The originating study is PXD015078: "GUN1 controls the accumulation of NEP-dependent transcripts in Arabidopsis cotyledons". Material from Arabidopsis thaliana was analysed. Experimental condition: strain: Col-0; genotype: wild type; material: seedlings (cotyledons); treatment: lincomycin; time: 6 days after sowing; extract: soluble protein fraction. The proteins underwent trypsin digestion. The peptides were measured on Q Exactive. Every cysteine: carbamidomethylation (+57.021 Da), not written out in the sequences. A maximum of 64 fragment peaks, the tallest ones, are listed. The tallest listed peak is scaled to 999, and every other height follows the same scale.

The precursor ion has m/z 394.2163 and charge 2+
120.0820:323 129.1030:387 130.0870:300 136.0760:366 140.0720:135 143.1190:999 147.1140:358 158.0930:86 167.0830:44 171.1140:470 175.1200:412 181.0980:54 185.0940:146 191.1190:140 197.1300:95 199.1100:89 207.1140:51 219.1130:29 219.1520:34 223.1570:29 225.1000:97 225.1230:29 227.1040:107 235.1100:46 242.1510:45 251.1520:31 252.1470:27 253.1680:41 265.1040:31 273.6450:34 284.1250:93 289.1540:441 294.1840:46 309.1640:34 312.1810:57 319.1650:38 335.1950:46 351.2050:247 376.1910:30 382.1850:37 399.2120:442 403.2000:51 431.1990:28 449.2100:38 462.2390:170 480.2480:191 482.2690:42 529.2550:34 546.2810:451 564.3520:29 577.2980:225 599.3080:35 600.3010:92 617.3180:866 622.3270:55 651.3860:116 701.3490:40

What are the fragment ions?
m/z 175.1200: y(1)+ +R
m/z 312.1810: y(2)+ +H
m/z 399.2120: y(3)+ +S
m/z 546.2810: y(4)+ +F
m/z 273.6450: y(4)++
m/z 617.3180: y(5)+ +A
m/z 309.1640: y(5)++
m/z 171.1140: b(2)+ +GL
m/z 242.1510: b(3)+ +A
m/z 158.0930: y(1)-NH3+
m/z 382.1850: y(3)-NH3+
m/z 529.2550: y(4)-NH3+
m/z 599.3080: y(5)-H2O+
m/z 143.1190: a(2)+
m/z 191.1190: internal-AF-CO
m/z 207.1140: internal-FS-CO
m/z 219.1130: internal-AF
m/z 225.1000: internal-SH
m/z 235.1100: internal-FS
m/z 120.0820: immonium F

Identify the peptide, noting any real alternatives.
{"GLAFSHR": 0.99}

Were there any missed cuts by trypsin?
None were missed.

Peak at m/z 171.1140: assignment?
You are looking at b(2)+ at m/z 171.1140, which corresponds to the first 2 residues (GL), charge 1+.

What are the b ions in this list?
b2 and b3.

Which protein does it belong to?
NADP-dependent malic enzyme 4, chloroplastic (NADP-ME4, Q9CA83), residues 119 to 125; it is shared, with other genes numbering 2.